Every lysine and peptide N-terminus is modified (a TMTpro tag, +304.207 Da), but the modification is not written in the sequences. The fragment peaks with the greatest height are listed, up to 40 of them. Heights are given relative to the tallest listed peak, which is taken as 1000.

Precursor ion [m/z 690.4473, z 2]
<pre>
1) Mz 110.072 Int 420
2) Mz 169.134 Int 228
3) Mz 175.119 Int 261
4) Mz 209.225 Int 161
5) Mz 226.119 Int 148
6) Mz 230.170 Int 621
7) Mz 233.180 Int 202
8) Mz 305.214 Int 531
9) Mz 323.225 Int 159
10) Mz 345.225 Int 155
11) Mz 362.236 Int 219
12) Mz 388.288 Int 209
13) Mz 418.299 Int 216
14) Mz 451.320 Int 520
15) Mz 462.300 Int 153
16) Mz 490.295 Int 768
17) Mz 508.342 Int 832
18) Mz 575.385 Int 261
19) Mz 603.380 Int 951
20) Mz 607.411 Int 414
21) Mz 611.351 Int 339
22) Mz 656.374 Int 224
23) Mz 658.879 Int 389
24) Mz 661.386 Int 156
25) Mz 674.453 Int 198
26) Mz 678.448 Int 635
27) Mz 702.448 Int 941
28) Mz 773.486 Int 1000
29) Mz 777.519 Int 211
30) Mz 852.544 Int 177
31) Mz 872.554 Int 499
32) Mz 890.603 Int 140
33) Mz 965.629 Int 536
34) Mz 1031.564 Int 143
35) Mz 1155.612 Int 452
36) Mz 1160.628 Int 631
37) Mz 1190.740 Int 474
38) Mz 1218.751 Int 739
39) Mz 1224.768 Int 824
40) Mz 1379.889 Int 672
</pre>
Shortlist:
* GQLVAVGK, 99%
PTMs: only the fixed ones
Monoisotopic mass: 1378.8793 Da
Intensity explained: 53%
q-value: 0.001
Protein: CD109 antigen (CD109, Q6YHK3)
Position in protein: 504-511
Observed mass: 1378.880 Da
Residues the ladder does not order: none
Interpreted peaks: [(305.214, "cleaved tag"), (362.236, "b1"), (451.320, "y1"), (462.300, "a2"), (490.295, "b2"), (508.342, "y2"), (575.385, "a3"), (603.380, "b3"), (607.411, "y3"), (674.453, "a4"), (678.448, "y4"), (702.448, "b4"), (773.486, "b5"), (777.519, "y5"), (872.554, "b6"), (890.603, "y6"), (1379.889, "p")]

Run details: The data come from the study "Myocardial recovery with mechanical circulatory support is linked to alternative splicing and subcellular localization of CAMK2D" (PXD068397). The analysed material came from Homo sapiens. Heart tissue reduced/alkylated (TCEP, chloroacetamide), SP3 Lys-C/trypsin digestion, TiO2 then Fe-NTA phosphopeptide enrichment, TMTpro labelling, high-pH reversed-phase fractionation into 12 fractions, nanoLC C18 on Q Exactive HF-X, DDA top15 HCD. Peptides were generated by digestion with trypsin. MS/MS acquired on Q Exactive HF-X. Fragment m/z values are singly charged equivalents where a charge could be assigned, and as recorded otherwise.